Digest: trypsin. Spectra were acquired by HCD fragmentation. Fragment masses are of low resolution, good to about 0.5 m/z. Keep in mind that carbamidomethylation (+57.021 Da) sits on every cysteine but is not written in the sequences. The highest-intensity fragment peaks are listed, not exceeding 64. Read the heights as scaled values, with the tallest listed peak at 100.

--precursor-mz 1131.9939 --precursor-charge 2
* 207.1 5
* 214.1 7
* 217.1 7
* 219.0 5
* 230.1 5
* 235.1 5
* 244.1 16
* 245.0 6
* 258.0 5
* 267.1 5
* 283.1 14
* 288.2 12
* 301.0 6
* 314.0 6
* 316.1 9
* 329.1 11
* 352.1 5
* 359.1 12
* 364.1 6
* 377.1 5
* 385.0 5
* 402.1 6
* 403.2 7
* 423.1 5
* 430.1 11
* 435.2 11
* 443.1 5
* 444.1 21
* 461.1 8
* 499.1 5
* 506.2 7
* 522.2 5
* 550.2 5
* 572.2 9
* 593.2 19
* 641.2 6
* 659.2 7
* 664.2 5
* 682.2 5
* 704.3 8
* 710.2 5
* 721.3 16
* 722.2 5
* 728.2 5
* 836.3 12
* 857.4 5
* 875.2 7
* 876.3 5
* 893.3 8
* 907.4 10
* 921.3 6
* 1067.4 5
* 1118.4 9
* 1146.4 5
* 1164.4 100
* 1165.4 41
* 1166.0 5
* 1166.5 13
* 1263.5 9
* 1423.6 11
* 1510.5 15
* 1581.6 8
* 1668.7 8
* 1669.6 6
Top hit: AAASFFSASCVPCADQSS(fo)FPK (leaning, 75%); alternatively AAASFFSASCVPCADQS(fo)SFPK (doubtful, 15%)
Positional isomers that this scan does not fully resolve.
Measured neutral mass: 2261.973 Da
Peak annotations, assuming the first:
* 207.1 5 unknown
* 214.1 7 b3
* 217.1 7 unknown
* 219.0 5 unknown
* 230.1 5 unknown
* 235.1 5 unknown
* 244.1 16 y2
* 245.0 6 unknown
* 258.0 5 unknown
* 267.1 5 unknown
* 283.1 14 b4-H2O
* 288.2 12 unknown
* 301.0 6 b4
* 314.0 6 unknown
* 316.1 9 unknown
* 329.1 11 unknown
* 352.1 5 unknown
* 359.1 12 unknown
* 364.1 6 unknown
* 377.1 5 unknown
* 385.0 5 unknown
* 402.1 6 unknown
* 403.2 7 unknown
* 423.1 5 unknown
* 430.1 11 b5-H2O
* 435.2 11 unknown
* 443.1 5 unknown
* 444.1 21 unknown
* 461.1 8 unknown
* 499.1 5 unknown
* 506.2 7 y4
* 522.2 5 unknown
* 550.2 5 unknown
* 572.2 9 unknown
* 593.2 19 y5
* 641.2 6 unknown
* 659.2 7 unknown
* 664.2 5 b7-H2O
* 682.2 5 b7
* 704.3 8 y6-NH3
* 710.2 5 unknown
* 721.3 16 y6
* 722.2 5 y6 13C
* 728.2 5 unknown
* 836.3 12 y7
* 857.4 5 unknown
* 875.2 7 unknown
* 876.3 5 unknown
* 893.3 8 unknown
* 907.4 10 y8
* 921.3 6 unknown
* 1067.4 5 y9
* 1118.4 9 unknown
* 1146.4 5 y10-H2O
* 1164.4 100 y10
* 1165.4 41 y10 13C
* 1166.0 5 unknown
* 1166.5 13 unknown
* 1263.5 9 y11
* 1423.6 11 y12
* 1510.5 15 y13
* 1581.6 8 y14
* 1668.7 8 y15
* 1669.6 6 y15 13C